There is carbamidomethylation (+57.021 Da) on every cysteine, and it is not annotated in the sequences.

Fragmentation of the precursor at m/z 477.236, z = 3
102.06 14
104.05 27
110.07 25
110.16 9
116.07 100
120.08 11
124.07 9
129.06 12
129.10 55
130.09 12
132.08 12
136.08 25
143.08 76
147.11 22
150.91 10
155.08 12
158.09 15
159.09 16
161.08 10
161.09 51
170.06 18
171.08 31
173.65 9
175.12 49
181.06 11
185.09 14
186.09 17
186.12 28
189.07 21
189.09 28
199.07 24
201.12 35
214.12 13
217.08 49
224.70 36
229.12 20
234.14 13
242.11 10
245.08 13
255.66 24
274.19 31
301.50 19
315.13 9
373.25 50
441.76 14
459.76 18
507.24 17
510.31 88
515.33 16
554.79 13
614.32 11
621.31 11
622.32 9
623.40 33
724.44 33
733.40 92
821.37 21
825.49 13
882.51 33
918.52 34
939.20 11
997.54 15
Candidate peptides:
#1 STDEDGTTIHVVR - 99%
Modifications: none
Formula: C58H96N18O24
Taxon: Streptomyces peucetius
Measured neutral mass: 1428.686 Da
Stretches of unproven order: S1-T2, D3-E4
What each peak is: {"102.06": "immonium E", "110.07": "immonium H", "158.09": "y1-NH3", "161.09": "a2", "171.08": "b2-H2O", "175.12": "y1", "189.09": "b2", "255.66": "y4 2+", "274.19": "y2", "373.25": "y3", "441.76": "y8 2+", "510.31": "y4", "554.79": "y10-H2O 2+", "621.31": "y11 2+", "623.40": "y5", "724.44": "y6", "825.49": "y7", "882.51": "y8", "997.54": "y9"}

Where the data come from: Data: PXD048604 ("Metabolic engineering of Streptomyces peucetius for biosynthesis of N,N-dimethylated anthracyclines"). Derived from Streptomyces peucetius subsp. caesius. Digested with trypsin. The instrument in this experiment was Q Exactive HF; ions were fragmented by HCD.